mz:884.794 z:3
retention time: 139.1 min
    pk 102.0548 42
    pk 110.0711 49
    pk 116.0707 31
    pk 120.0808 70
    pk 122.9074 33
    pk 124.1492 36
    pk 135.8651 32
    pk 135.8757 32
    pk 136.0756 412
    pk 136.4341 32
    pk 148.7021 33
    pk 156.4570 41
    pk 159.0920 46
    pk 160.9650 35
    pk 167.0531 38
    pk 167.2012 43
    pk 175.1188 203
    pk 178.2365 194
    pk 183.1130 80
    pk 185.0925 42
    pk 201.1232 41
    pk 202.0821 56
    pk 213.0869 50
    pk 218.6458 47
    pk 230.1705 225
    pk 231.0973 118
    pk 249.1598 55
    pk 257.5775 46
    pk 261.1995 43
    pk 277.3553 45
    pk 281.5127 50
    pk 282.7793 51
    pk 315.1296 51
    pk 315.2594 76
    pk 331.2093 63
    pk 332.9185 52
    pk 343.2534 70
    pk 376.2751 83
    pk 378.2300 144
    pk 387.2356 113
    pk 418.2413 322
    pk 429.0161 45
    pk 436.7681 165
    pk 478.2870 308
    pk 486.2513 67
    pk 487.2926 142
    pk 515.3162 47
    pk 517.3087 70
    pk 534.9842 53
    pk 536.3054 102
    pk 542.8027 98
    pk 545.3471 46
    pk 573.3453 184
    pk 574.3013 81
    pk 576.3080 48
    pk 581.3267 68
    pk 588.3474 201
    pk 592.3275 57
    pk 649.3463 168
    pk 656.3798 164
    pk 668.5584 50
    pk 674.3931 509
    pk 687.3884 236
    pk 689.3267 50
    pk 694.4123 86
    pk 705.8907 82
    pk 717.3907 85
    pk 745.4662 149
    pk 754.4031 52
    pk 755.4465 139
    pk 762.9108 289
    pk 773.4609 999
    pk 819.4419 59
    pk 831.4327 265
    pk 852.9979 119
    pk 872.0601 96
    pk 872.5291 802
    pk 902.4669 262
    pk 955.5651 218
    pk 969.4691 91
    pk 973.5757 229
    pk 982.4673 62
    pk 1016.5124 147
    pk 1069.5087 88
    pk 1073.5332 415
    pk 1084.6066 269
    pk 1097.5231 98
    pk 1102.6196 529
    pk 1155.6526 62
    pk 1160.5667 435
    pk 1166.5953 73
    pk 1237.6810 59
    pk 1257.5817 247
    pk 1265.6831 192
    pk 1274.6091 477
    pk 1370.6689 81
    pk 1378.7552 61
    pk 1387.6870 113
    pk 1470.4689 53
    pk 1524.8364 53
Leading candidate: (tmt)-LTETVVTEYLNSGNANEAVSGVR
Assignment confidence: confident
Modifications: a TMT 6/10/11-plex tag on the N-terminus; Calculated mass: 2651.3605 Da; Explained intensity: 66%; Protein: Eukaryotic translation initiation factor 4 gamma 2 (EIF4G2, A0ABI7YNH9); Protein positions: 547-569; Neutral mass: 2651.360 Da
Matched peaks: 102.0548 immonium E, 136.0756 immonium Y, 175.1188 y1+, 183.1130 TV-H2O internal, 201.1232 TV internal, 202.0821 NS internal, 213.0869 TE-H2O internal, 230.1705 intact tag, 231.0973 TE internal, 315.1296 ANE internal, 315.2594 a1+, 331.2093 y3+, 343.2534 b1+, 418.2413 y4+, 517.3087 y5+, 545.3471 a3+, 573.3453 b3+, 588.3474 y6+, 656.3798 b4-H2O+, 674.3931 b4+, 717.3907 y7+, 745.4662 a5+, 755.4465 b5-H2O+, 773.4609 b5+, 831.4327 y8+, 872.5291 b6+, 902.4669 y9+, 955.5651 b7-H2O+, 973.5757 b7+, 1016.5124 y10+, 1073.5332 y11+, 1084.6066 b8-H2O+, 1102.6196 b8+, 1160.5667 y12+, 1237.6810 a9+, 1257.5817 y13-NH3+, 1265.6831 b9+, 1274.6091 y13+, 1370.6689 y14-NH3+, 1378.7552 b10+, 1387.6870 y14+

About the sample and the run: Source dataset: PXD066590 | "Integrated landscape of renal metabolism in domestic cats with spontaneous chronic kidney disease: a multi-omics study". The biological source of the sample is Felis catus. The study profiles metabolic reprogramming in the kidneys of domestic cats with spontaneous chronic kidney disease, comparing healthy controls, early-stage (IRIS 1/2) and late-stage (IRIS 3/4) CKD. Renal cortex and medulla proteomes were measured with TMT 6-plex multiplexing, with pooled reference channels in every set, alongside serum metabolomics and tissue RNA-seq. Sample details: material: kidney medulla. Proteins were proteolysed with trypsin. Spectrometer: Orbitrap Fusion Lumos.